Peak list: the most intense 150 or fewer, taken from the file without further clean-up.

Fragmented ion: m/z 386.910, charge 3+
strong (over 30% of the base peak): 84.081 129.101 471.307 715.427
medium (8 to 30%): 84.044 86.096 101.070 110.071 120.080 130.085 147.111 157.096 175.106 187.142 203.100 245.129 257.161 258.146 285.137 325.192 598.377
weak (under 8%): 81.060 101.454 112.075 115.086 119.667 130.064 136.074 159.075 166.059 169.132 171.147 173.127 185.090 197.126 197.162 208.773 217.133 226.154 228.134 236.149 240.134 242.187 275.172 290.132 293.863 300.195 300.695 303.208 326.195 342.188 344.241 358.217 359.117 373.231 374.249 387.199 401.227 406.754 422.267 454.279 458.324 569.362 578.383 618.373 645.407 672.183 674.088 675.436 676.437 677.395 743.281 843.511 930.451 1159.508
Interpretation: TTIKPFPVQK (confident)
Formula: C55H91N13O14
Monoisotopic mass: 1157.6808 Da
Matched intensity: 54%
Backbone bonds with an ion: 8 of 9
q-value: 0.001
Protein: Pantetheine hydrolase VNN2 (VNN2, O95498)
Position in protein: 325-334
Species: Homo sapiens
Measured neutral mass: 1157.708 Da
Stretches of unproven order: none
Assigned peaks: 471.307 (y4) | 715.427 (y6) | 84.081 (immonium K-NH3) | 130.085 (y1-NH3) | 86.096 (immonium L/I) | 120.080 (immonium F) | 84.044 (immonium Q-NH3) | 175.106 (a2) | 258.146 (y2-NH3) | 325.192 (int. PVQ) | 147.111 (y1) | 257.161 (y2-H2O) | 101.070 (immonium Q) | 203.100 (b2) | 843.511 (y7) | 358.217 (y6^2) | 275.172 (y2) | 236.149 (y4^2) | 618.373 (y5) | 422.267 (y7^2) | 185.090 (b2-H2O) | 454.279 (y4-NH3) | 373.231 (int. KPF) | 342.188 (int. PFP) | 374.249 (y3) | 326.195 (int. PVQ M+1)

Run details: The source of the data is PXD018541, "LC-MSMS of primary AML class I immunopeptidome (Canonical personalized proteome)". Sample source (organism): Homo sapiens. Sample details: material: leukemic blasts; clinical group: acute myeloid leukemia; extract: MHC class I peptides. These are peptides measured without any protease digest. The spectra were recorded on Q Exactive HF.